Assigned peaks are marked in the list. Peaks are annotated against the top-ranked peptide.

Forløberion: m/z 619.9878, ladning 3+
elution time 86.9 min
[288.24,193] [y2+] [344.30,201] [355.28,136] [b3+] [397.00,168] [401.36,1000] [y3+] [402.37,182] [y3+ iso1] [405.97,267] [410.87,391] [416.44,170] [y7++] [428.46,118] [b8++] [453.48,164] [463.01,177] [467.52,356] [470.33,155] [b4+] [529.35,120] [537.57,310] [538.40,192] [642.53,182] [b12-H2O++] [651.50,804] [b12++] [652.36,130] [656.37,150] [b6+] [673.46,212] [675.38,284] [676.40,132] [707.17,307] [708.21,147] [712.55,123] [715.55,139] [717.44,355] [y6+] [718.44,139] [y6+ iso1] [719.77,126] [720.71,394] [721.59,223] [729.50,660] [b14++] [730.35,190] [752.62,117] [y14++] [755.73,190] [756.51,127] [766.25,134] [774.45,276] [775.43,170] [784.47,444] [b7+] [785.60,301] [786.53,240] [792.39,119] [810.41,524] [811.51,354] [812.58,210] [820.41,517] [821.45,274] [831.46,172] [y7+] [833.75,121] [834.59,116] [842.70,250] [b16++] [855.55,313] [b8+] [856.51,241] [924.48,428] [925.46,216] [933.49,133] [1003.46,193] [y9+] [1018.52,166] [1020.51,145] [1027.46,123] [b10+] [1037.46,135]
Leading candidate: KLLDEGQAGDNC[Carbamidomethyl]GVLLR
Estimated probability: 0.99
Calculated mass: 1856.9414 Da
Precursor error: +0.1 ppm
Intensity explained: 37%
Protein match: Elongation factor Tu (tuf, Q6MJ00)
Residues: 266-282
Order taken from the database: K1-L3, E5-G6, G9-D10, G13-V14

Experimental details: The sample: organism: Bdellovibrio bacteriovorus; material: cells; extract: sucrose gradient top fraction (soluble cytosolic proteins); method: LTQ Orbitrap Velos, CID, 120 min stepped gradient. Proteolysis was carried out with trypsin. Precursors were fragmented using CID. Fragment m/z values are accurate only to about 0.5.